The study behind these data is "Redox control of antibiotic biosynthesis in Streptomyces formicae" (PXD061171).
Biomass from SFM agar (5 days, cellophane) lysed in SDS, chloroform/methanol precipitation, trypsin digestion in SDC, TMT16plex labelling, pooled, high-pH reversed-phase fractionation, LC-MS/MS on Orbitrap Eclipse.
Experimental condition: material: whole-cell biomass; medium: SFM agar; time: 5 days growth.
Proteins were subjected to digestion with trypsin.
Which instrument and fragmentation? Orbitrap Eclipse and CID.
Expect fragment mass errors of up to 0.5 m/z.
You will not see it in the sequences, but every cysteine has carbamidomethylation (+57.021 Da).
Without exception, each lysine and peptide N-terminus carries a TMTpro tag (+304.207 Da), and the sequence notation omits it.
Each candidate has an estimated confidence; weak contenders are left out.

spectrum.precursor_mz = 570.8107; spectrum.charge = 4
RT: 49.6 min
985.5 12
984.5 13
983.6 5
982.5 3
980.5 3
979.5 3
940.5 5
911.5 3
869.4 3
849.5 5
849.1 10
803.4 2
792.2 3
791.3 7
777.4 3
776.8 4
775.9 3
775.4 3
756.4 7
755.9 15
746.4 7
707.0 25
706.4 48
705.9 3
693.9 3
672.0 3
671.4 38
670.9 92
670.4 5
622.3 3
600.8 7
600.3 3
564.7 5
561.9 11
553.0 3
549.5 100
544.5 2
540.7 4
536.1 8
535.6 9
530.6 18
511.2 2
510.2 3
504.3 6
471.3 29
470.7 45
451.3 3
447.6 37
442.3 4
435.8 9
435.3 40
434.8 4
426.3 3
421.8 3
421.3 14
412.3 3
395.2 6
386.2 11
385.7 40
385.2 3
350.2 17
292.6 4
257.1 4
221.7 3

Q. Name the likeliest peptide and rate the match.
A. HAADAVAPYADTAKDR, probability 0.99

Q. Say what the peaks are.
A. {"y(9)^2": 670.9, "y(10)^2": 706.4, "b(7)^2": 470.7, "b(6)^2": 435.3, "b(5)^2": 385.7, "y(9)^3 or y(5)^2": 447.6, "b(4)^2": 350.2, "y(11)^2": 755.9, "y(13)^2": 849.1, "b(9)^2": 600.8, "b(7)": 940.5, "b(1)": 442.3, "b(11)^2": 693.9, "y(8)^2": 622.3, "b(6)": 869.4}

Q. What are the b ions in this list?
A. b1, b4, b5, b6, b7, b9 and b11.